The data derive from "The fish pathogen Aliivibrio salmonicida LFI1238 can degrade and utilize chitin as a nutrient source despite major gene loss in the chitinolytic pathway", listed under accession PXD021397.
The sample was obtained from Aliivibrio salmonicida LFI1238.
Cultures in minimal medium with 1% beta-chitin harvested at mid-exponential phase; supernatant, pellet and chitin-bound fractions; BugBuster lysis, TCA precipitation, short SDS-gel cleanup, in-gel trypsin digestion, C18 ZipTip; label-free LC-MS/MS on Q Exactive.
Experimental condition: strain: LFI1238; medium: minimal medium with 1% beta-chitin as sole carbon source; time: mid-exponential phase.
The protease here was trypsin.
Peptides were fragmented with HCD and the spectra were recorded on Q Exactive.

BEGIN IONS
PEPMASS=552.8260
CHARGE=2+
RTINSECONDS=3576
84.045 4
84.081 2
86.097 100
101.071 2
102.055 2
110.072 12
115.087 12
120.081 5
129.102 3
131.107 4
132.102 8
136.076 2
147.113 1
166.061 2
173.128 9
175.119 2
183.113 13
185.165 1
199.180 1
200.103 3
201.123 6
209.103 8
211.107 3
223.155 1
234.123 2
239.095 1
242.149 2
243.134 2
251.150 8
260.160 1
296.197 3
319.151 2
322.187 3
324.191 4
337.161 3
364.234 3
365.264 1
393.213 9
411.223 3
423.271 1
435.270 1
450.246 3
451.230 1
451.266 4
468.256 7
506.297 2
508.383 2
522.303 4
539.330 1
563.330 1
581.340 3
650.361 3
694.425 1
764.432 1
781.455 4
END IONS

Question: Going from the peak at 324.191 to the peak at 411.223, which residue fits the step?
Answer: The step is 87.032; serine (S) has residue mass 87.032 and matches it.

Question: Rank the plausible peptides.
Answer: (pyro)-QVISLIHAQL
Conf.: 0.99
Next best: none

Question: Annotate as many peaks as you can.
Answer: 86.097 imm. L/I, 183.113 a2+, 110.072 imm. H, 393.213 b4-H2O+, 173.128 internal-IS-CO, 209.103 internal-HA, 132.102 y1+, 251.150 internal-IH, 468.256 y4+, 201.123 internal-IS, 781.455 y7+, 84.045 a1+, 324.191 b3+, 451.266 internal-SLIH, 581.340 y5+, 322.187 internal-IHA, 296.197 a3+, 411.223 b4+, 337.161 internal-HAQ, 450.246 y4-H2O+, 211.107 b2+, 364.234 internal-LIH, 200.103 internal-AQ, 506.297 b5-H2O+, 101.071 imm. Q, 243.134 y2-NH3+, 242.149 y2-H2O+, 694.425 y6+, 260.160 y2+, 223.155 internal-IH-CO, 451.230 y4-NH3+, 764.432 y7-NH3+, 435.270 internal-LIHA

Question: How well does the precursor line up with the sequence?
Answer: +3.2 ppm, based on a calculated m/z of 552.8242.

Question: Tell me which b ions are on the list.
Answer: b2, b3 and b4.

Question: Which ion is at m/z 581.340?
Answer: m/z 581.340 is due to y5+, that is, the last 5 residues (IHAQL), charge 1+.